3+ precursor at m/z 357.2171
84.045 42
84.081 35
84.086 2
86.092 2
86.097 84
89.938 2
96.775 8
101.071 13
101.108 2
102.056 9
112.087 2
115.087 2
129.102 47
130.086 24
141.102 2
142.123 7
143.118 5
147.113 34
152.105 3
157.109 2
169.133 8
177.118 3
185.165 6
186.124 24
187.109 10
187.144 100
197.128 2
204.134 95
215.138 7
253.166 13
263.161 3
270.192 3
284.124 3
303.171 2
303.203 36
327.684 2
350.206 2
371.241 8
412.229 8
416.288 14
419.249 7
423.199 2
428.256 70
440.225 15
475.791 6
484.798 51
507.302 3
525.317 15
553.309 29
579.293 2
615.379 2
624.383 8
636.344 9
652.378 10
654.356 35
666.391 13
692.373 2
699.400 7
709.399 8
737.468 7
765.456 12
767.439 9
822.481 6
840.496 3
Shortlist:
#1 TVRPAEIVGK (99%)
PTMs: none | Chemical formula: C47H84N14O14 | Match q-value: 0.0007 | Neutral mass: 1068.629 Da | Stretches of unproven order: V2-A5
Explained peaks: 147.113 is y1 +K; 204.134 is y2 +G; 303.203 is y3 +V; 152.105 is y3²⁺; 416.288 is y4 +I; 484.798 is y9²⁺; 525.317 is b5; 263.161 is b5²⁺; 654.356 is b6 +E; 327.684 is b6²⁺; 767.439 is b7 +I; 129.102 is y1-H2O; 130.086 is y1-NH3; 186.124 is y2-H2O; 187.109 is y2-NH3; 475.791 is y9-H2O²⁺; 507.302 is b5-H2O; 636.344 is b6-H2O; 84.045 is imm E-H2O; 84.081 is imm K-NH3; 86.097 is imm L/I; 101.108 is imm K; 102.056 is imm E; 112.087 is imm R-NH3

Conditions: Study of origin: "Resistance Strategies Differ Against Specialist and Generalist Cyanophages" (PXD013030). Recorded for this sample: organism: Synechococcus; treatment: cyanophage infection. For digestion, trypsin was used. Instrument: Q Exactive (fragmentation by HCD).